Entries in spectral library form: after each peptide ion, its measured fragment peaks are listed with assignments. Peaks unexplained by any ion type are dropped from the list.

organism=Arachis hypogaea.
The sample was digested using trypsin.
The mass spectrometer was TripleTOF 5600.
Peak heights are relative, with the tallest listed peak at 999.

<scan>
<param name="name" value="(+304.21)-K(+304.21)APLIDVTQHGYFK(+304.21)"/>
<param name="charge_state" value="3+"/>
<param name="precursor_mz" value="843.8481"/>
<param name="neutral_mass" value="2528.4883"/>
<mz>305.215 369.259 439.258 451.320 453.304 566.392 598.391 737.502 808.545 818.472 955.549 1018.694 1083.609 1246.789 1345.885 1428.922 1446.935</mz>
<I>528 339 423 914 207 263 541 372 566 558 256 443 265 999 404 276 206</I>
<assignment>"intact tag" "b1++" "int. PLID" "y1" "b3++" "b5++" "y2" "b1" "b2" "y4" "y5" "b4" "y6" "b6" "b7" "b8-H2O" "b8"</assignment>
</scan>
Reliability: firm

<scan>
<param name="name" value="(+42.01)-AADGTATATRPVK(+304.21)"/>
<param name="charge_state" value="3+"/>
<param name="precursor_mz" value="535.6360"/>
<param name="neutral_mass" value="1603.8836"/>
<mz>300.117 357.138 440.172 451.315 644.380 647.443 904.588 975.625 1076.675 1147.711 1248.762 1305.790 1402.793 1420.807 1473.846 1491.859</mz>
<I>349 142 169 428 134 473 236 395 711 999 261 831 309 362 160 178</I>
<assignment>"b3" "b4" "b5-H2O" "y1" "y10-H2O++" "y3" "y5" "y6" "y7" "y8" "y9" "y10" "y11-H2O" "y11" "y12-H2O" "y12"</assignment>
</scan>
Reliability: firm